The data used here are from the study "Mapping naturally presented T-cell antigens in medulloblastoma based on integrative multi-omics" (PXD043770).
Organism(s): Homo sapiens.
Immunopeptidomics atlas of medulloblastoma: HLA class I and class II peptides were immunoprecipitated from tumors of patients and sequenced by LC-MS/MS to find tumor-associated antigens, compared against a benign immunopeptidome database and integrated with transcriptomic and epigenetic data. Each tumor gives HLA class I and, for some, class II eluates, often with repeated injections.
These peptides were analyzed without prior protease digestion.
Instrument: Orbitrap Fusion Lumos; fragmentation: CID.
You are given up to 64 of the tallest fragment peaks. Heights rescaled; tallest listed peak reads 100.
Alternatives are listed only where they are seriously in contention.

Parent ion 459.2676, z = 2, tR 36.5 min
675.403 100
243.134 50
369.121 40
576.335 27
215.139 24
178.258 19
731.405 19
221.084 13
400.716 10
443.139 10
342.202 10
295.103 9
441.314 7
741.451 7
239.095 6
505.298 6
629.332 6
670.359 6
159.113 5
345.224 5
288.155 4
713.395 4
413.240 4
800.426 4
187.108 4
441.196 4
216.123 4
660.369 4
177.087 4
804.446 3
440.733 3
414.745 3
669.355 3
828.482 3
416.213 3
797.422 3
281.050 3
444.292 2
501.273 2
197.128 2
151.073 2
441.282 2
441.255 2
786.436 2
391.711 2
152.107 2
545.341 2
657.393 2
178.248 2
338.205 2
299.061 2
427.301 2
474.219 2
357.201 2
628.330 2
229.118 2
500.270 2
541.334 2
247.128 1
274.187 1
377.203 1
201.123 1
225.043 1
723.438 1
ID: LEVAKSLSA
Probability: 99%
Competing matches: none close
Modified residues: none
Elemental formula: C40H72N10O14
Monoisotopic mass: 916.5229 Da
Explained intensity: 53%
Bond coverage: 7 of 8
Protein's organism: Homo sapiens
Measured neutral mass: 916.521 Da
Fragment ions: 675.403 -> y7; 243.134 -> b2; 576.335 -> y6; 215.139 -> a2; 342.202 -> b3; 741.451 -> b7; 505.298 -> y5; 288.155 -> internal SLS; 413.240 -> b4; 177.087 -> y2; 804.446 -> y8; 414.745 -> b8²⁺; 828.482 -> b8; 786.436 -> y8-H2O; 657.393 -> y7-H2O; 338.205 -> y7²⁺; 229.118 -> internal EV; 541.334 -> b5; 377.203 -> y4; 201.123 -> internal SL; 723.438 -> b7-H2O